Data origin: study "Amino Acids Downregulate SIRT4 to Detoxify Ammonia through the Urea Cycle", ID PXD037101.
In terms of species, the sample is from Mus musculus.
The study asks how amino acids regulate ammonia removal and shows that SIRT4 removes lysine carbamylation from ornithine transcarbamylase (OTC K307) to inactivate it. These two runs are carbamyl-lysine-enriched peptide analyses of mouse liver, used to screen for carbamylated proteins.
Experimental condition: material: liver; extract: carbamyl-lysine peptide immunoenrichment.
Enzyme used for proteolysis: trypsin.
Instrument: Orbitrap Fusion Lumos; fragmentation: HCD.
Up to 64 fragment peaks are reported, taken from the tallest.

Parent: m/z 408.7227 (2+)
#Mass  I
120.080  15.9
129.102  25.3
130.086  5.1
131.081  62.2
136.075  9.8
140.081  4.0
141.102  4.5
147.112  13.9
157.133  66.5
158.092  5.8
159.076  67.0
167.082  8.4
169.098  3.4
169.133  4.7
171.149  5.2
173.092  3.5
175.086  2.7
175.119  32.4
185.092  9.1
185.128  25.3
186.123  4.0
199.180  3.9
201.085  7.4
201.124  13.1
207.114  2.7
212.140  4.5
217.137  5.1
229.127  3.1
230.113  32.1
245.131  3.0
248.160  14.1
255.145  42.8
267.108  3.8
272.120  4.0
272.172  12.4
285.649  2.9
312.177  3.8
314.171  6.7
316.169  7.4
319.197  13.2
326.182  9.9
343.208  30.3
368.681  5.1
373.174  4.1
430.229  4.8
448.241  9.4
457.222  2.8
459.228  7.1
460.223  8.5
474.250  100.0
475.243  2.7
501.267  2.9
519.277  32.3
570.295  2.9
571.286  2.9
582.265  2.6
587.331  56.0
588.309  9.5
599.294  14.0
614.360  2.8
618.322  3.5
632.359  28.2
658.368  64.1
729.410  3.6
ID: SAALMAPR
Match confidence: 99%
Mods: none
Share of listed intensity explained: 56%
Protein match: C-type lectin domain family 4 member F (Clec4f, P70194)
Location: 31-38
Species: Mus musculus
Observed mass: 815.431 Da
Order not fixed by the main ion series: none
Explained peaks:
- 175.12: y1
- 272.17: y2
- 343.21: y3
- 474.25: y4
- 587.33: y5
- 658.37: y6
- 729.41: y7
- 159.08: b2
- 230.11: b3
- 158.09: y1-17
- 255.15: y2-17
- 326.18: y3-17
- 457.22: y4-17
- 131.08: a2
- 141.10: internal AP-28
- 169.10: internal AP
- 217.14: internal LM-28
- 245.13: internal LM
- 316.17: internal ALM
Probably co-isolated: ALIAEATK (2+, m/z 408.75): y1 147.11, b2 185.13, y2 248.16, y3 319.20, y4 448.24, y5 519.28, y6 632.36